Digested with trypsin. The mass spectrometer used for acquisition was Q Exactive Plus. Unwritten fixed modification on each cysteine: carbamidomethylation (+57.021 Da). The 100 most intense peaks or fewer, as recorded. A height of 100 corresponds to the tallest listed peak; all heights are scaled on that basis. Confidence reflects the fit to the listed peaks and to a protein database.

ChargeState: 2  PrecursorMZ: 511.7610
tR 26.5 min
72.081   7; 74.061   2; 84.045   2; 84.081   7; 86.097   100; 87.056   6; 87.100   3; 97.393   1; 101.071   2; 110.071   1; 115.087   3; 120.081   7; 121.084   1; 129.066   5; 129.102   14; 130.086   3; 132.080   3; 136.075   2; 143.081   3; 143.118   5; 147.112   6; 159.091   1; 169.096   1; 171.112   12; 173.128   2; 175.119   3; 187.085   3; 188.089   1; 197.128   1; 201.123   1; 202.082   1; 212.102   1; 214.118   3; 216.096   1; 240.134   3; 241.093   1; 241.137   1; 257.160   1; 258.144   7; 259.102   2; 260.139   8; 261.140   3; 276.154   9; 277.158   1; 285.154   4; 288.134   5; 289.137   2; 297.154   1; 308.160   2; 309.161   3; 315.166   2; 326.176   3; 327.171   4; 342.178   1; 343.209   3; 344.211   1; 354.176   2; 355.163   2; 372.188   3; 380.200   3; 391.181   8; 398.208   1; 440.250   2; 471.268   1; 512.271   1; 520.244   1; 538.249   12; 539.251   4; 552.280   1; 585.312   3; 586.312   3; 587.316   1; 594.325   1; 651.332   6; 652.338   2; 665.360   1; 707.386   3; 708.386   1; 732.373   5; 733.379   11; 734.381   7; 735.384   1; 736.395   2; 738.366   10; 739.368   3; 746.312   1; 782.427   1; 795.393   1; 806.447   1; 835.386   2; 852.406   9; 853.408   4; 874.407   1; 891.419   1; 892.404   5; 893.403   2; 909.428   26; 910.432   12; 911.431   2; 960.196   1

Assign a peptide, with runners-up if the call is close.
{"IGNSLFDEK": "99%"}

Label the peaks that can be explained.
84.045 = E-H2O immonium, 84.081 = K-NH3 immonium, 86.097 = L/I immonium, 87.056 = N immonium, 87.100 = L/I immonium M+1, 120.081 = F immonium, 121.084 = F immonium M+1, 129.102 = y1-H2O, 130.086 = y1-NH3, 143.118 = a2, 147.112 = y1, 171.112 = b2, 173.128 = internal SL-CO, 201.123 = internal SL, 202.082 = internal NS, 241.093 = internal GNS-H2O, 257.160 = a3, 258.144 = y2-H2O, 259.102 = internal GNS, 276.154 = y2, 277.158 = y2 M+1, 285.154 = b3, 297.154 = internal NSL-H2O, 315.166 = internal NSL, 354.176 = b4-H2O, 355.163 = b4-NH3, 372.188 = b4, 391.181 = y3, 538.249 = y4, 539.251 = y4 M+1, 651.332 = y5, 652.338 = y5 M+1, 738.366 = y6, 739.368 = y6 M+1, 835.386 = y7-NH3, 852.406 = y7, 853.408 = y7 M+1, 891.419 = y8-H2O, 892.404 = y8-NH3, 893.403 = y8-NH3 M+1, 909.428 = y8, 910.432 = y8 M+1, 911.431 = y8 M+2